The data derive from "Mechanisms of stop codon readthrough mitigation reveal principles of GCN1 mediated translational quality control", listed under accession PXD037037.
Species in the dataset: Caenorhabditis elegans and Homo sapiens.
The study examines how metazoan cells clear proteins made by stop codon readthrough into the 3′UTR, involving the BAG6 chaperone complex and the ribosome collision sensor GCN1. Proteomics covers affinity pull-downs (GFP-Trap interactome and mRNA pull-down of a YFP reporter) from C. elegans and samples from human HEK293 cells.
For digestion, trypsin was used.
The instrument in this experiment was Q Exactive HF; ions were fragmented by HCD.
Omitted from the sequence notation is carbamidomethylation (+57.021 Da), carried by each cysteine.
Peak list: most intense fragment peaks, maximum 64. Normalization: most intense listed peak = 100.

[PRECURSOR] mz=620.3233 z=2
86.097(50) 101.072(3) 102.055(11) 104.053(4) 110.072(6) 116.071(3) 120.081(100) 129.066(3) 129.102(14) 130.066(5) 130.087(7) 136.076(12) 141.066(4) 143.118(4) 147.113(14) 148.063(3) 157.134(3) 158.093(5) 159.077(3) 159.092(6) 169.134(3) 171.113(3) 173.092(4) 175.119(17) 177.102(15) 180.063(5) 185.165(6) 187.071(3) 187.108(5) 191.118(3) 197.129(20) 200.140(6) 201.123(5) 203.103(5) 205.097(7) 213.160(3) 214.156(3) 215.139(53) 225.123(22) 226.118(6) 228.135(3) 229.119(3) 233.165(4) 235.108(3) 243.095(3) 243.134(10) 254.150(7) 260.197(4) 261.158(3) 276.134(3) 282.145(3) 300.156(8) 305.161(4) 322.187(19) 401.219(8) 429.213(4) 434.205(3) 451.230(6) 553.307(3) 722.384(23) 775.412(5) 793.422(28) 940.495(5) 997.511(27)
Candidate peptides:
  ELGFATGIEFR: 99%
PTMs: none
Molecular formula: C57H86N14O17
Explained intensity: 69%
Cleavages seen: 7 of 10
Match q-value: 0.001
Species: Caenorhabditis elegans
Measured neutral mass: 1238.632 Da
Order not fixed by the main ion series: E1-L2, T6-I8
Assignments:
120.081,Imm-F
215.139,a2
86.097,Imm-L/I
793.422,y7
997.511,y9
722.384,y6
225.123,b2-H2O
322.187,y2
175.119,y1
177.102,int(GF-CO)
102.055,a1
243.134,b2
300.156,b3
205.097,int(GF)
451.230,y3
940.495,y8
158.093,y1-NH3
775.412,y7-H2O
173.092,int(AT)
143.118,int(LG-CO)
429.213,b4-H2O
305.161,y2-NH3
141.066,int(TG-H2O)
282.145,b3-H2O
434.205,y3-NH3
159.077,int(TG)
171.113,int(LG)
276.134,int(GFA)